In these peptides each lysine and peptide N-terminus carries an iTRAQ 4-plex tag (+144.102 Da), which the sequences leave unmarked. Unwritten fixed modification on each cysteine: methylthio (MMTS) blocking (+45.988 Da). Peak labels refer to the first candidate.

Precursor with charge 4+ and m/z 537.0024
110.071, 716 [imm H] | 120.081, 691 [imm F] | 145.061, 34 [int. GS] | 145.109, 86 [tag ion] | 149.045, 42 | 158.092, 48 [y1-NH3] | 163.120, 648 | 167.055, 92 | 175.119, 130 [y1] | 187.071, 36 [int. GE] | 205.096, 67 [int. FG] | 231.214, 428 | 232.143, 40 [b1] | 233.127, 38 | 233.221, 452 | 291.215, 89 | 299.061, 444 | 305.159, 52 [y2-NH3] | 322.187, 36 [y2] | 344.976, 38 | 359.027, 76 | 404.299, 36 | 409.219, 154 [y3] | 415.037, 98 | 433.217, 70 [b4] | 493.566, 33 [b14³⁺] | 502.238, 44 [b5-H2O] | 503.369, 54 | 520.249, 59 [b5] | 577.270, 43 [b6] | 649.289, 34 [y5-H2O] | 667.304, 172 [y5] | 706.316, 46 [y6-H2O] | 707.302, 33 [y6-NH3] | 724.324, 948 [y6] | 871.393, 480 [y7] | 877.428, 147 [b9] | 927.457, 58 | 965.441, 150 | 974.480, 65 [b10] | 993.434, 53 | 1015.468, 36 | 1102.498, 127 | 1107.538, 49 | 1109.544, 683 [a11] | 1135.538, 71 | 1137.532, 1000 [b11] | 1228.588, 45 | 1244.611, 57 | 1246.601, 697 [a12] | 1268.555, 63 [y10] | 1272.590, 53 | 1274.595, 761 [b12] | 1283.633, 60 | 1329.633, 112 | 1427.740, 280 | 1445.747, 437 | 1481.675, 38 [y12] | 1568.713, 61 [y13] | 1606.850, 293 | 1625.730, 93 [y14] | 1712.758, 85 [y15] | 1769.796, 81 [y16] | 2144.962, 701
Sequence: SGSGSGSGRPYHFGEESFR
Confidence: 0.99
Elemental formula: C89[13C]3H133N28[15N]O31 | Calculated monoisotopic mass: 2143.9793 Da | Share of listed intensity explained: 60% | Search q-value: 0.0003 | Taxon: Triticum turgidum

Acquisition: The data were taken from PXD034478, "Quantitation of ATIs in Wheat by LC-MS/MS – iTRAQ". Organisms in this study: Triticum aestivum and Triticum turgidum subsp. durum. Sample conditions: material: wholemeal flour (grain); extract: total extractable protein (50% 1-propanol, Tris-HCl, DTT), tryptic peptides; itraq mix: control cultivar (114, 116) and ATI-silenced line (115, 117). Enzyme used for proteolysis: trypsin. The measurements were made on Q Exactive HF.